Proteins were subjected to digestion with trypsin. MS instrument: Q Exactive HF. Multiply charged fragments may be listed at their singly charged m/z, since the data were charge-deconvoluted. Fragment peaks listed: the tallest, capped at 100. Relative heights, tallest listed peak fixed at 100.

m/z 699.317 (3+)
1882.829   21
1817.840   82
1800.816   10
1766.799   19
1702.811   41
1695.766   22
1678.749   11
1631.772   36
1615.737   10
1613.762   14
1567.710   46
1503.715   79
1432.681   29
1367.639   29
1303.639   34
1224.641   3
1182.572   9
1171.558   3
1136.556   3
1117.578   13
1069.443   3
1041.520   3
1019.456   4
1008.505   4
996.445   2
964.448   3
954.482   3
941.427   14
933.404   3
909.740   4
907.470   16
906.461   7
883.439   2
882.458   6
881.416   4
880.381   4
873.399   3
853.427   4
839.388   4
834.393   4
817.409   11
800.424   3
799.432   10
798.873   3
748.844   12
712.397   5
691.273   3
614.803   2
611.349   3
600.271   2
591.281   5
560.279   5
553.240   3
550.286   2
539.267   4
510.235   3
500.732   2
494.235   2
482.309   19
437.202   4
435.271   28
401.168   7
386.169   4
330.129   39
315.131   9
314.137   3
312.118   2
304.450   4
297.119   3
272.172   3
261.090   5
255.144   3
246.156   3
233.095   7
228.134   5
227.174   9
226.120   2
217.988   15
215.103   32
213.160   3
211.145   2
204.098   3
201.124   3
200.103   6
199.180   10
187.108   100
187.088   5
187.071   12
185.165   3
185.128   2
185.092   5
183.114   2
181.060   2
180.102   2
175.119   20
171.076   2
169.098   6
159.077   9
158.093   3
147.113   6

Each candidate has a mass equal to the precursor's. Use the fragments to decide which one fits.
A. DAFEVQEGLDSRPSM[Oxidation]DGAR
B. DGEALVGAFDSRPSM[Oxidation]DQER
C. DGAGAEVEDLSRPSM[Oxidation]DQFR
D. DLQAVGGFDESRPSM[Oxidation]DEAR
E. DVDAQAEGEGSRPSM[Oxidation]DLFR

E, that is, DVDAQAEGEGSRPSM[Oxidation]DLFR.

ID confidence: 99%
Identified fragments:
| m/z | ion |
|---|---|
| 175.119 | y1 |
| 435.271 | y3 |
| 881.416 | y7 |
| 591.281 | y10^2 |
| 1367.639 | y12 |
| 748.844 | y13^2 |
| 1567.710 | y14 |
| 1695.766 | y15 |
| 1766.799 | y16 |
| 941.427 | y17^2 |
| 215.103 | b2 |
| 330.129 | b3 |
| 401.168 | b4 |
| 600.271 | b6 |
| 158.093 | y1-17 |
| 1117.578 | y10-64 |
| 1303.639 | y12-64 |
| 1432.681 | y13-64 |
| 1503.715 | y14-64 |
| 1631.772 | y15-64 |
| 1678.749 | y15-17 |
| 839.388 | y15-18^2 |
| 1702.811 | y16-64 |
| 1817.840 | y17-64 |
| 312.118 | b3-18 |
| 187.108 | a2 |
| 315.131 | int DAQ |
| 386.169 | int DAQA |